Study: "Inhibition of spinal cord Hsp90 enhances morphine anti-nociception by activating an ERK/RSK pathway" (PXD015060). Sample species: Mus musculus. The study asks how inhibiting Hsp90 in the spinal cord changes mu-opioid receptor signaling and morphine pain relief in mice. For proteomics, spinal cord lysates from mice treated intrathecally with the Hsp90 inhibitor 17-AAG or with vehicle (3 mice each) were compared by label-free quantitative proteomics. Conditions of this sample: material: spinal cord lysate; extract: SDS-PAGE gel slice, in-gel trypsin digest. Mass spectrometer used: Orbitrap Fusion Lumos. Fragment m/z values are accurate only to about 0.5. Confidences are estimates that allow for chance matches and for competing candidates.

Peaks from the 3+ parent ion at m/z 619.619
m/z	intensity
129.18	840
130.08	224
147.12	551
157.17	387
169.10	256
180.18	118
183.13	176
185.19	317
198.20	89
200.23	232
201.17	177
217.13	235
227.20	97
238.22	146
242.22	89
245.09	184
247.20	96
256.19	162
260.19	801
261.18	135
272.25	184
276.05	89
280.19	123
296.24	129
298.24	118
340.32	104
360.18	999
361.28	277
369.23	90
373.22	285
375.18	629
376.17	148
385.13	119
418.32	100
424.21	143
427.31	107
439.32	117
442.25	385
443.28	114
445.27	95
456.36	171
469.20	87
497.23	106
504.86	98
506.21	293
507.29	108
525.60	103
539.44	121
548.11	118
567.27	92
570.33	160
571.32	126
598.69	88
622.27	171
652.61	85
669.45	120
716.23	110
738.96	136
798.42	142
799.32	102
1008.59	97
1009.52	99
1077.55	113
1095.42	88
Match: SPAEAKS[+79.9663]PIEVKS[+79.9663]PEK (secure, 98%)
Modified residues: phosphorylation on S7 and phosphorylation on S13; Theoretical neutral mass: 1855.8370 Da; Bonds covered: 6 of 15; Source protein: Neurofilament heavy polypeptide (Nefh, P19246); Location: 757-772; Species: Mus musculus; Precursor neutral mass: 1855.835 Da; Residues the ladder does not order: S1-P2, A5-P8, I9-S13, P14-E15
Fragment matches:
m/z 129.18: y1-18
m/z 147.12: y1
m/z 157.17: a2
m/z 185.19: b2
m/z 238.22: b3-18
m/z 256.19: b3
m/z 373.22: y3
m/z 385.13: b4
m/z 442.25: y4-98
m/z 443.28: y4-98 isotope
m/z 456.36: y8-98^2 or b5
m/z 504.86: y9-98^2
m/z 570.33: y5-98
m/z 652.61: y11-98^2
m/z 669.45: y6-98
m/z 798.42: y7-98
m/z 1008.59: y9-98
m/z 1009.52: y8